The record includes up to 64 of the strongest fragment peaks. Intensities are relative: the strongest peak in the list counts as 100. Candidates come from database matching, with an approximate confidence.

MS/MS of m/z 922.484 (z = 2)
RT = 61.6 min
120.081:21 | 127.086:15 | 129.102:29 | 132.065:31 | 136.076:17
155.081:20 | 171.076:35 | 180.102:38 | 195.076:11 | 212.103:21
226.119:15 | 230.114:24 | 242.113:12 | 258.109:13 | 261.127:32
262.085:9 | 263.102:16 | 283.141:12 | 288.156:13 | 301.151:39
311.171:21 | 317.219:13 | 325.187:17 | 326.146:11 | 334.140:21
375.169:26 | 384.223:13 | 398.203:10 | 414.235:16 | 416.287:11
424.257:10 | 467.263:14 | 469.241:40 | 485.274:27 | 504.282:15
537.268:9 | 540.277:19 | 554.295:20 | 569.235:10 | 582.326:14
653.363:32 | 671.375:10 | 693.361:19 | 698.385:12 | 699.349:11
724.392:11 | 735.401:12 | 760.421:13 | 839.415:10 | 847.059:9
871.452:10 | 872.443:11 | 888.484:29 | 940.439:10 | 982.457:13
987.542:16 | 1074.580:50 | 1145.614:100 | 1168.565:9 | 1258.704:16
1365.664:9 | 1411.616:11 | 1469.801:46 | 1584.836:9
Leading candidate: LM[Oxidation]NPNIASVQTNEVGLK [confident]
PTMs: oxidation on M2
Theoretical neutral mass: 1842.9509 Da
Share of listed intensity explained: 43%
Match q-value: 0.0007
Source protein: Carbamoyl-phosphate synthase [ammonia], mitochondrial (CPS1, P31327)
Residues the ladder does not order: L1-M2, P4-N5, T11-E13, G15-K17
Interpreted peaks: y_11 at 1145.61; y_10 at 1074.58; y_14 at 1469.80; b_2 at 261.13; y_1-18 at 129.10; y_8 at 888.48; y_9-18^2 at 485.27; b_3 at 375.17; b_3-64 at 311.17; int PNI at 325.19; y_12 at 1258.70; y_9 at 987.54; int PNIASV at 582.33; y_3 at 317.22; y_7 at 760.42; y_14^2 at 735.40; int NPN at 326.15; b_6 at 699.35; y_4 at 416.29; y_8-17 at 871.45; b_5-17 at 569.24; b_8-18 at 839.42; b_11-17 at 1168.57

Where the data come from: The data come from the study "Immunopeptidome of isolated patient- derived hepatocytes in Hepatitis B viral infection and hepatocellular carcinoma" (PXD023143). Sample source (organism): Homo sapiens. Experimental condition: extract: HLA-I bound peptides (immunoprecipitation). These are peptides measured without any protease digest. Acquired on Orbitrap Fusion Lumos with HCD.